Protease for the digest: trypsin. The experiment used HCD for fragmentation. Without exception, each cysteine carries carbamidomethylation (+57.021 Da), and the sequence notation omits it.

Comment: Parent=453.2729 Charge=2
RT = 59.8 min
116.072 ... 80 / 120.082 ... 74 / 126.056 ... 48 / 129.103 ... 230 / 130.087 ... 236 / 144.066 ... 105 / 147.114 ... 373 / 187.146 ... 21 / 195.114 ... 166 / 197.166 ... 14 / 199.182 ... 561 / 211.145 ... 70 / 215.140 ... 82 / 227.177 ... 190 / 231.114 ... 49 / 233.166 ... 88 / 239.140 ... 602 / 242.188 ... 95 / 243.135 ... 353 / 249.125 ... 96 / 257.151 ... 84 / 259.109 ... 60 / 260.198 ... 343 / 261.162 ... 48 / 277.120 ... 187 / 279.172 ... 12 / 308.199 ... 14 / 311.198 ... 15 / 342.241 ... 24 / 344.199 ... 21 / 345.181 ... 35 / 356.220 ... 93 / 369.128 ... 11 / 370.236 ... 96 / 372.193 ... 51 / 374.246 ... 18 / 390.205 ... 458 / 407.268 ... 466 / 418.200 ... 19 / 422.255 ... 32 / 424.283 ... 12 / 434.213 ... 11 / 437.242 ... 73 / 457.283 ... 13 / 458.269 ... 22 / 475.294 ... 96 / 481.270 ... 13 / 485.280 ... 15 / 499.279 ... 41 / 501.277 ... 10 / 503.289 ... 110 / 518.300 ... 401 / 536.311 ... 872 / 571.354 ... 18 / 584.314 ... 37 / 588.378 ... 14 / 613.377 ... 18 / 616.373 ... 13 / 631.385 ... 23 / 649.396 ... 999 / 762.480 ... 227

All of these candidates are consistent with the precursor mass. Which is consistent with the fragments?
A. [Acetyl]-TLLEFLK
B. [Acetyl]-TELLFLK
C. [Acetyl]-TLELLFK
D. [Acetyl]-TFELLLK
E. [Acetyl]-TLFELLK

(A)
Matched fragment ions of the b and y series: 10 for A, 6 for B, 7 for C, 4 for D and 6 for E.

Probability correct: 99%
Fragment ions: 147.114 is y1 | 260.198 is y2 | 407.268 is y3 | 536.311 is y4 | 649.396 is y5 | 762.480 is y6 | 144.066 is b1 | 257.151 is b2 | 370.236 is b3 | 499.279 is b4 | 129.103 is y1-H2O | 130.087 is y1-NH3 | 242.188 is y2-H2O | 518.300 is y4-H2O | 631.385 is y5-H2O | 239.140 is b2-H2O | 481.270 is b4-H2O | 116.072 is a1 | 342.241 is a3 | 199.182 is internal LL-CO | 215.140 is internal LE-CO | 227.177 is internal LL | 233.166 is internal FL-CO | 243.135 is internal LE | 249.125 is internal EF-CO | 259.109 is internal EF-H2O | 261.162 is internal FL | 277.120 is internal EF | 356.220 is internal LLE | 372.193 is internal LEF-H2O | 390.205 is internal LEF | 503.289 is internal LLEF | 120.082 is imm(F)